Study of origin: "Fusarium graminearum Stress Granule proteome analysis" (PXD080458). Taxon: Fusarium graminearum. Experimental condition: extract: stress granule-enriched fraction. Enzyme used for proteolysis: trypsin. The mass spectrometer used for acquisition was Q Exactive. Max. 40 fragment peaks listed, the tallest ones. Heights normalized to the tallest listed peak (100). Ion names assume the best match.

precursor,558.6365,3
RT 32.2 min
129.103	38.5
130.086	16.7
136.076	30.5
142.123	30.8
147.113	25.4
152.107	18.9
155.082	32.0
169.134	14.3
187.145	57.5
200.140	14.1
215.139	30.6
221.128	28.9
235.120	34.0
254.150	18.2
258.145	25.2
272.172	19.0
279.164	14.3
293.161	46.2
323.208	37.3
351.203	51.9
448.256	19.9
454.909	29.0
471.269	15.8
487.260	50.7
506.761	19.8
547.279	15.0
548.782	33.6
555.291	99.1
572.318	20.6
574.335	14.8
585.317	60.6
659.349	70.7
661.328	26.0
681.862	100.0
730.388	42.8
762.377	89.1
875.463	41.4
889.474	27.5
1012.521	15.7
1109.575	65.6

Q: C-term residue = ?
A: Lysine, i.e. K.

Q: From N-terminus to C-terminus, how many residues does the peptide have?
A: The peptide has 16 residues.

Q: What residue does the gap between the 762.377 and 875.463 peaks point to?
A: The residue matching the gap of 113.086 is leucine or isoleucine (L/I), residue mass 113.084.

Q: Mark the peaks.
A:
  147.113 y1
  661.328 y6
  762.377 y7
  875.463 y8
  1012.521 y9
  506.761 y9²⁺
  1109.575 y10
  555.291 y10²⁺
  681.862 y13²⁺
  454.909 y13³⁺
  730.388 y14²⁺
  487.260 y14³⁺
  215.139 b2
  129.103 y1-H2O
  130.086 y1-NH3
  258.145 y2-NH3
  448.256 b5-H2O
  187.145 a2
  155.082 int PG
  235.120 int PH
  254.150 int PGV
  351.203 int PPGV
  585.317 int PPGVPH

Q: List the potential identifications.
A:
1) LTPPGVPHITNNSAQK 99%